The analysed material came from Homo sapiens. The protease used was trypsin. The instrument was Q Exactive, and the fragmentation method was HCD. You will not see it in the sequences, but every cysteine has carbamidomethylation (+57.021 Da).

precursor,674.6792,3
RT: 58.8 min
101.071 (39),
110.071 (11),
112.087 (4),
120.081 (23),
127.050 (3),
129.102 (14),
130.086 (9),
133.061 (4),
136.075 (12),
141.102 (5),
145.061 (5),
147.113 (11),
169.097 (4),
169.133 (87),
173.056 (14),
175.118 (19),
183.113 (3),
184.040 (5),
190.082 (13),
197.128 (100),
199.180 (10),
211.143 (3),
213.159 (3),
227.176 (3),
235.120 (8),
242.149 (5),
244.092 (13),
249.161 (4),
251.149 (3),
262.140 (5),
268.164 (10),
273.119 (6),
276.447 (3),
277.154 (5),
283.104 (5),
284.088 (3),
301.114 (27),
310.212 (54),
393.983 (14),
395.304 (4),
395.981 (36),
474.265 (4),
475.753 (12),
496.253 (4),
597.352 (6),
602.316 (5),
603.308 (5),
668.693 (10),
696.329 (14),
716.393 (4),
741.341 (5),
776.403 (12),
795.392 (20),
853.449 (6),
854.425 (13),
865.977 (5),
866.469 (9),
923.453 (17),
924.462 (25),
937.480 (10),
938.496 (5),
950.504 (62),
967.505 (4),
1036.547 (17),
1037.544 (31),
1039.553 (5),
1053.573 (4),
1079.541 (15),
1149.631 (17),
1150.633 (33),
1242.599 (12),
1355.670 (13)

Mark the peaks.
ion	m/z
y1	175.118
y4	474.265
y5	603.308
y6	716.393
y7	853.449
y8	950.504
y8^2+	475.753
y9	1079.541
y10	1242.599
y11	1355.670
y13^2+	776.403
b2	173.056
b3	301.114
b17^2+	924.462
b3-18	283.104
b3-17	284.088
a2	145.061
a3	273.119
int. VAP	268.164
int. PVL	310.212
int. PVLYQ(+0.98)	602.316
Imm-Q	101.071
Imm-H	110.071
Imm-R-17	112.087
Imm-Y	136.075

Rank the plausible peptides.
GDQVAPVLYQ(+0.98)PHLEALDR
Estimated confidence: 99%